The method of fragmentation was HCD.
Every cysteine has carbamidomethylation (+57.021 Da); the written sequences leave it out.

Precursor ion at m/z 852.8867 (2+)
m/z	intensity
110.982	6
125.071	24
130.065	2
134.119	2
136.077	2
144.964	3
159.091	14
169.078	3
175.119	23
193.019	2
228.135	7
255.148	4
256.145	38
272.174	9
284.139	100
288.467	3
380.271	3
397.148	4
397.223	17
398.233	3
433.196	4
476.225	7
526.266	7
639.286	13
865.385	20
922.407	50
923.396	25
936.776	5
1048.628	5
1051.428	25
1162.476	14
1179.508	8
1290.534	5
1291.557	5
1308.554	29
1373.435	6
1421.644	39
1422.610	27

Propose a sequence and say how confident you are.
PWIEQEGPEYWDR
ID confidence: 99%

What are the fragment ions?
175.119 y1, 476.225 y3, 639.286 y4, 865.385 y6, 433.196 y6^2, 922.407 y7, 1179.508 y9, 1308.554 y10, 1421.644 y11, 284.139 b2, 397.223 b3, 526.266 b4, 1162.476 y9-NH3, 1290.534 y10-H2O, 256.145 a2, 136.077 imm Y, 159.091 imm W

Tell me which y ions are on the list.
y1, y3, y4, y6, y7, y9, y10 and y11.

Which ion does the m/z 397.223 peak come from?
m/z: 397.223 | Ion: b3 | Description: the first 3 residues (PWI), charge 1+

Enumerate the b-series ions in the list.
b2, b3 and b4.

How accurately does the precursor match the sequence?
A theoretical m/z of 852.8863 puts the error at +0.5 ppm.